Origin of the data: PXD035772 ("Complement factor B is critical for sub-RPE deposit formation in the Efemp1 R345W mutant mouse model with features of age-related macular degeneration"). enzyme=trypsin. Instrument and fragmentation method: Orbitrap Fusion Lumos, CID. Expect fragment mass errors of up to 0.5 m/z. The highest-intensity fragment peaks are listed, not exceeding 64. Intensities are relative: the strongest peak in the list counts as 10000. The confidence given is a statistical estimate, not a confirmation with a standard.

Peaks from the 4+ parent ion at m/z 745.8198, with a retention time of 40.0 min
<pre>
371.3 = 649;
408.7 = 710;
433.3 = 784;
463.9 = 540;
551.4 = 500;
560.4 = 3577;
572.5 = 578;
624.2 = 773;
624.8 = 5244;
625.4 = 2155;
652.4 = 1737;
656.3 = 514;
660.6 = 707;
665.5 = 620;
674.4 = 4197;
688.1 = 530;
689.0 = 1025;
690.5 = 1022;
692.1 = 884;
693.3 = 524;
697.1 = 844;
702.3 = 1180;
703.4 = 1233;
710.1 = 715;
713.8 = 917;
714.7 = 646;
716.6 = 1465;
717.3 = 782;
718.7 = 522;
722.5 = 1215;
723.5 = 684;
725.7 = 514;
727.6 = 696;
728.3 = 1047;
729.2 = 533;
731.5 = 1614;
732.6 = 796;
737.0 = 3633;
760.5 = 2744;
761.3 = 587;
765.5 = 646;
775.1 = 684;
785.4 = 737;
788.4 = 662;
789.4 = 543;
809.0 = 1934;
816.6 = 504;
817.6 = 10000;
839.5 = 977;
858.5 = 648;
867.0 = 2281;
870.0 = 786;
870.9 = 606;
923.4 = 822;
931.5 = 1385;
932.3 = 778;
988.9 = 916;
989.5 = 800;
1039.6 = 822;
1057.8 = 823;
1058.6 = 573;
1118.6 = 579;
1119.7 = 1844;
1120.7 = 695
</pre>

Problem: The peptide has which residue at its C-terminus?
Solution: Lysine, K.

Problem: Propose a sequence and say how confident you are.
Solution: [+229.1629]-HC[+57.0215]EC[+57.0215]STDEVNSEDM[+15.9949]DAYC[+57.0215]RK[+229.1629] - near certain

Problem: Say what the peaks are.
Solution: y8²⁺ = 652.4, y10²⁺ = 760.5, y11²⁺ = 817.6, y12²⁺ = 867.0, y13²⁺ = 931.5, y14²⁺ = 988.9, y15²⁺ = 1039.6, b3 = 656.3, b7²⁺ = 560.4, b8²⁺ = 624.8, b10²⁺ = 731.5, b12²⁺ = 839.5, b9²⁺ or y3-H2O = 674.4, b10-H2O²⁺ or y16³⁺ = 722.5

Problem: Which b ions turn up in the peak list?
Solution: b3, b7, b8, b10 and b12.

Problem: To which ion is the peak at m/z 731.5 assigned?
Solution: The peak at m/z 731.5 comes from b10²⁺, that is, the first 10 residues (HCECSTDEVN), charge 2+.

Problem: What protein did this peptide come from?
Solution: Integrin beta-1 (Itgb1, P09055), residues 499 to 518.

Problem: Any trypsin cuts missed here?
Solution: 1 found, after R19.